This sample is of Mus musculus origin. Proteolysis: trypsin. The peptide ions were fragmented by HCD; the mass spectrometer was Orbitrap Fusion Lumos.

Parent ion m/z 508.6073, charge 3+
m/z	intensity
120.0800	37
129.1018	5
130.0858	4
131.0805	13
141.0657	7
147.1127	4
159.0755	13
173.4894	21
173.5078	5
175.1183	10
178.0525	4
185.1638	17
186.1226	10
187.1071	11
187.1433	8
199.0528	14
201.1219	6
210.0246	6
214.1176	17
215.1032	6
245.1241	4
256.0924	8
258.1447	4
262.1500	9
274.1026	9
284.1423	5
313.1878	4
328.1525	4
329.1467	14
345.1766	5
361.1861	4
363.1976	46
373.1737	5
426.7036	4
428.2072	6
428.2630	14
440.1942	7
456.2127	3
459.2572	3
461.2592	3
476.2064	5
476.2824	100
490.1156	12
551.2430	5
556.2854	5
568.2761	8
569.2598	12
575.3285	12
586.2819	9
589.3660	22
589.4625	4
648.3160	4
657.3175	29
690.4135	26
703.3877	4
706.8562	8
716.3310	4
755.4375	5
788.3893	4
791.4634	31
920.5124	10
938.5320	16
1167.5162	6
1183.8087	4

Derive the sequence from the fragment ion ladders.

Precursor: m/z 508.6073; charge: 3+; neutral mass: 1522.800 Da.

Series: y; read from: C-terminus; start: water plus a proton (19.018):
y1 175.1183: +156.1005 = R
y2 262.1500: +87.0317 = S
y3 363.1976: +101.0476 = T
y4 476.2824: +113.0848 = L/I
y5 589.3660: +113.0836 = L/I
y6 690.4135: +101.0475 = T
y7 791.4634: +101.0499 = T
y8 938.5320: +147.0686 = F
From the final y ion to the full peptide (MH+): 585.28 = unidentified residues

b series, read from the N-terminus, starting from a proton (1.007):
b2 159.0755: +158.0682 = a mass that would fit A + S, or G + T
b3 274.1026: +115.0271 = D
b4 373.1737: +99.0711 = V
b6 586.2819: +213.1082 = a mass that would fit G + R, or N + V

What the steps support is {158.0682}DV{213.1082}FTTLLTSR; they leave the rest open. Mass does not tell L from I, so L stands for either.

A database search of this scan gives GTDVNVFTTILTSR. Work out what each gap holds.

158.0682 = GT (calculated 158.069)
213.1082 = NV (calculated 213.111)
Total: 1522.799 Da calculated, 1522.800 Da from the precursor.

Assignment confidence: almost certain
Ion assignments: y4 at 476.2824, y3 at 363.1976, immonium F at 120.0800, y7 at 791.4634, y6 at 690.4135, y5 at 589.3660, int VN at 214.1176, y8 at 938.5320, int DVN at 329.1467, b2 at 159.0755, a2 at 131.0805, b6-NH3 at 569.2598, int DV-CO at 187.1071, y1 at 175.1183, y8-H2O at 920.5124, int VN-CO at 186.1226, b3 at 274.1026, y2 at 262.1500, b6 at 586.2819, b3-H2O at 256.0924, b6-H2O at 568.2761, b2-H2O at 141.0657, int DV at 215.1032, a4 at 345.1766, b4 at 373.1737, b7-NH3 at 716.3310, int NVF at 361.1861, int VNV at 313.1878, y2-NH3 at 245.1241, y4-NH3 at 459.2572, y8-NH3++ at 461.2592